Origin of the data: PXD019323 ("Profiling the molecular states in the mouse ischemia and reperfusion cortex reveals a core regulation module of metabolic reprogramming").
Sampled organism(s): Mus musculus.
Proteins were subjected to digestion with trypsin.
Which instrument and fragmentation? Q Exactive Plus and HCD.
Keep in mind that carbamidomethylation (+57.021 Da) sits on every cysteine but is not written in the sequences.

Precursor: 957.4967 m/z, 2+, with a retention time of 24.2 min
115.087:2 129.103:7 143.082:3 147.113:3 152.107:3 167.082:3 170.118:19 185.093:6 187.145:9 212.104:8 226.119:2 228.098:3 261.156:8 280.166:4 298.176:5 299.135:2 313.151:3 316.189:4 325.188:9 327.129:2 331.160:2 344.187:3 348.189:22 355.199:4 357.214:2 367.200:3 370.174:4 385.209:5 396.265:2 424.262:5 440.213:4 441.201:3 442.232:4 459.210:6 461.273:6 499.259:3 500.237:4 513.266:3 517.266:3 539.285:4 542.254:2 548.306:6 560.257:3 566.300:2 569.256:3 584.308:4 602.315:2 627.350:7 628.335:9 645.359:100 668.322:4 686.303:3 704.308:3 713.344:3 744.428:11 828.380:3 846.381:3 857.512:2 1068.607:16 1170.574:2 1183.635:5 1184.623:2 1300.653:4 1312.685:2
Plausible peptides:
  AASGTK(hib)EDPNLVPSISNK [90%]
PTMs: hydroxyisobutyrylation on K6
Chemical formula: C81H136N22O31
Calculated mass: 1912.9742 Da
Error: +2.4 ppm
Intensity explained: 74%
Bonds covered: 12 of 17
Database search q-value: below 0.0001
Peak labels: 115.087 (a2); 129.103 (y1-H2O); 143.082 (b2); 147.113 (y1); 167.082 (int(PS-H2O)); 185.093 (int(PS)); 212.104 (b3-H2O); 261.156 (y2); 280.166 (int(PSI-H2O)); 298.176 (int(PSI)); 316.189 (int(TK(hib))); 325.188 (int(PNL)); 327.129 (int(DPN)); 331.160 (y3-NH3); 348.189 (y3); 370.174 (b5-H2O); 385.209 (int(PSIS)); 440.213 (int(DPNL)); 441.201 (int(K(hib)ED-H2O)); 459.210 (int(K(hib)ED)); 461.273 (y4); 548.306 (y5); 560.257 (int(TK(hib)ED)); 584.308 (b6-H2O); 602.315 (b6); 627.350 (y6-H2O); 628.335 (y6-NH3); 645.359 (y6); 713.344 (b7-H2O); 744.428 (y7); 828.380 (b8-H2O); 846.381 (b8); 857.512 (y8); 1068.607 (y10); 1170.574 (b11); 1183.635 (y11); 1312.685 (y12)